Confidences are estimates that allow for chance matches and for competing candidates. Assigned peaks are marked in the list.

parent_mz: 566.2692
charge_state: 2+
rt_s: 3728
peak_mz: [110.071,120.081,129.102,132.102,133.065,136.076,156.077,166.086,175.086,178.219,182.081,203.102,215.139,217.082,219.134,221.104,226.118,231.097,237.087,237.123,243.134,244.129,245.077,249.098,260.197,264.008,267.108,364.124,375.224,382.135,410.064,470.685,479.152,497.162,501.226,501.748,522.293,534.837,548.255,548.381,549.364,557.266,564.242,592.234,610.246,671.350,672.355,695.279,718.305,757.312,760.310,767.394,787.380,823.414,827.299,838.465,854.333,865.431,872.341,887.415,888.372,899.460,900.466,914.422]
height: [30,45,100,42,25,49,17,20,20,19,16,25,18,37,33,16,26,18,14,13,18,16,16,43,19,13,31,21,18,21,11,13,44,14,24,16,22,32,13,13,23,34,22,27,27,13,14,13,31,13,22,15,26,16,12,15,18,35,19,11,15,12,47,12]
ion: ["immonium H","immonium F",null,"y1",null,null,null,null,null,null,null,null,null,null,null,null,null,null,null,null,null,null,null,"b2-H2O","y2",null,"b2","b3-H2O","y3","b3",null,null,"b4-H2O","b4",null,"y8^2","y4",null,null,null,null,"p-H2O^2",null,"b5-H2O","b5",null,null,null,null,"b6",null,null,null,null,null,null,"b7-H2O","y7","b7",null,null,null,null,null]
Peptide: EHDDIFDKL - 0.99
Calculated monoisotopic mass: 1130.5244 Da; Intensity explained: 36%; Bonds covered: 8 of 8; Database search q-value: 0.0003; Taxon: Homo sapiens; Neutral mass: 1130.524 Da; Residues the ladder does not order: none

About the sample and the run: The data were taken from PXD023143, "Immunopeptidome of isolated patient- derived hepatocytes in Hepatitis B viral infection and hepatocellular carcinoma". The sample was sourced from Homo sapiens. These are peptides measured without any protease digest. Acquisition: HCD on Orbitrap Fusion Lumos.